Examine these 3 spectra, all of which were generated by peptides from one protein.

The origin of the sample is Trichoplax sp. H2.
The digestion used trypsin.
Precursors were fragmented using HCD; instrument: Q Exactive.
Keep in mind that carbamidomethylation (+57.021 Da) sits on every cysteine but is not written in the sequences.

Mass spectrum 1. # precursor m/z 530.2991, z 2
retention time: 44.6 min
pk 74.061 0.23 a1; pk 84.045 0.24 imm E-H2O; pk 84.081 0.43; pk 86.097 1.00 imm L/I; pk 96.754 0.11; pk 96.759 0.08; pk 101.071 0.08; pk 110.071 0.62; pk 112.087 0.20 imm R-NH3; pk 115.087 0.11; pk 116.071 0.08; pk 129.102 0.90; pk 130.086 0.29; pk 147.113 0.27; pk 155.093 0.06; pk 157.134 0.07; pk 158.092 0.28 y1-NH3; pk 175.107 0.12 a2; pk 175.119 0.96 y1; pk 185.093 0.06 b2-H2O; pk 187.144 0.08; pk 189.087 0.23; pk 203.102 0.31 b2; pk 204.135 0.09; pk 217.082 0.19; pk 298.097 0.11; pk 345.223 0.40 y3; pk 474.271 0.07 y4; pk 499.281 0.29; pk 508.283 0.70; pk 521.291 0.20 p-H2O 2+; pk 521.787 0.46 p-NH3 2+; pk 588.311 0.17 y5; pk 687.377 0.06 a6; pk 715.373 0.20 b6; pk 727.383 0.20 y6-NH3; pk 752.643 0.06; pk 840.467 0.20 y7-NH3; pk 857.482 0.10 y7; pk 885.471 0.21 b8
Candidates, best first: {"TTIRNEGLR": 0.99}

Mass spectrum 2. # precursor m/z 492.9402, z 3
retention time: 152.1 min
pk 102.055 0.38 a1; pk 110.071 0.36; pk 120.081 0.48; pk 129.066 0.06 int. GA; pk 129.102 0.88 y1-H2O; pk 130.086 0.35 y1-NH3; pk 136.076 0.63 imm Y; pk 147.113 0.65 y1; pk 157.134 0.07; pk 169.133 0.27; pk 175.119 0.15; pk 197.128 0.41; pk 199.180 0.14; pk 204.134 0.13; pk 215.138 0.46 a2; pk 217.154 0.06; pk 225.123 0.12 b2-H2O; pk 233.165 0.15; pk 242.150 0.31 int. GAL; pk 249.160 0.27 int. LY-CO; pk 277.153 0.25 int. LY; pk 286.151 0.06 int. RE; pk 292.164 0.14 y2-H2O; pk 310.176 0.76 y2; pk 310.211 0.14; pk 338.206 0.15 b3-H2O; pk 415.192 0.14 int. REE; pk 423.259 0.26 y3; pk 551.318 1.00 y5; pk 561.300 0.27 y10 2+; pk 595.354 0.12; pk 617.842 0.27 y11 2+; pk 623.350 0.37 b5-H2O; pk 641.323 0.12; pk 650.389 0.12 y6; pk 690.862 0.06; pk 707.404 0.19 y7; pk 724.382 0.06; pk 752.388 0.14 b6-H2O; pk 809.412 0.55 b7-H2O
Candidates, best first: {"ELIREEGVGALYK": 0.99}

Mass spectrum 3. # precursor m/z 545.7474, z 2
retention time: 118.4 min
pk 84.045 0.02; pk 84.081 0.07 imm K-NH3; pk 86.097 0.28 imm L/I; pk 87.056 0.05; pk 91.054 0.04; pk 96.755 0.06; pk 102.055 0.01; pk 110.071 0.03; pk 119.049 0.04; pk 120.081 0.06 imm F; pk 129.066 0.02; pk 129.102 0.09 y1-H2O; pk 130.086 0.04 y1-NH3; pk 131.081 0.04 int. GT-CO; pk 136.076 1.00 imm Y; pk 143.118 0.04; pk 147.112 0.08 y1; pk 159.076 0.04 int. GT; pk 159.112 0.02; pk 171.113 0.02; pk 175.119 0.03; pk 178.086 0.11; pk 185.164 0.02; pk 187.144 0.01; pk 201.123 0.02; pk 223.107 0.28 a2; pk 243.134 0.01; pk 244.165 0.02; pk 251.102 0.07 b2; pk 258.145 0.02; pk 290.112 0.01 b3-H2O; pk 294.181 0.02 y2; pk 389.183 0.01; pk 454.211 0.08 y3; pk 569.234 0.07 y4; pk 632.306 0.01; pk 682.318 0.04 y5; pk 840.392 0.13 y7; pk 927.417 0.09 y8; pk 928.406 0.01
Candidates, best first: {"YSGTLDCFK": 0.99}

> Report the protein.
Mitochondrial carnitine/acylcarnitine carrier protein (TRIADDRAFT_25969, B3RXX6, Trichoplax adhaerens).

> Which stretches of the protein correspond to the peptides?
YSGTLDCFK (48-56), TTIRNEGLR (57-65), ELIREEGVGALYK (251-263).

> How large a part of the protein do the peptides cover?
31 of the 297 residues, or 10%.